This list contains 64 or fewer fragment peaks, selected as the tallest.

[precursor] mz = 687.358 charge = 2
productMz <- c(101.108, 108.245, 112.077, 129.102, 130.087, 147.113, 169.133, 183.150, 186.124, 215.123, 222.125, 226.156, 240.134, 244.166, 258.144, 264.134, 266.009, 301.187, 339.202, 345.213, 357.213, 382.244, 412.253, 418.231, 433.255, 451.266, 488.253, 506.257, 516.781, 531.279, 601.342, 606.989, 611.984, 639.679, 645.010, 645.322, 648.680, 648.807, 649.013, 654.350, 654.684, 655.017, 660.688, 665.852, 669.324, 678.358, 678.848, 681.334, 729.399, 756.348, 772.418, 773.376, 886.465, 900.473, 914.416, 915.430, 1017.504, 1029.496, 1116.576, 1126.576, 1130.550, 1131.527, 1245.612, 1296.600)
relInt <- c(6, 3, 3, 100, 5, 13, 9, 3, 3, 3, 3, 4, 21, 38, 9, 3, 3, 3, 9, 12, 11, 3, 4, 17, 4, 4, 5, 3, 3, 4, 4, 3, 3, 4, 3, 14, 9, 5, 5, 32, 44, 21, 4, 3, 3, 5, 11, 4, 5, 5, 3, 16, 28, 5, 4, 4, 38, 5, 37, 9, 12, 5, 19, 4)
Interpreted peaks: 101.108 a1; 129.102 y1-H2O; 130.087 y1-NH3; 147.113 y1; 226.156 y2-H2O; 240.134 b2-H2O; 244.166 y2; 258.144 b2; 339.202 b3-H2O; 345.213 y3; 357.213 b3; 488.253 b4; 506.257 b9-H2O(2+); 531.279 y5; 601.342 b5; 645.322 y6; 678.358 precursor-H2O(2+); 678.848 precursor-NH3(2+); 729.399 b6; 756.348 y7-NH3; 773.376 y7; 886.465 y8; 900.473 b8; 1017.504 y9; 1029.496 b9; 1116.576 y10; 1130.550 b10; 1245.612 y11
ID: KEVMLQNGETPK (confident)
Mods: none | Explained intensity: 65% | Backbone bonds with an ion: 11 of 11 | Source protein: Chromodomain-helicase-DNA-binding protein 4 (CHD4, Q14839) | Residues: 1670-1681

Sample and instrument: The sample under study is from Homo sapiens. Experimental condition: strain: U2OS; treatment: hydroxyurea; time: 2 h; extract: His10-SUMO-2 conjugate purification (denaturing). Cleaved with trypsin. The fragments were produced by HCD.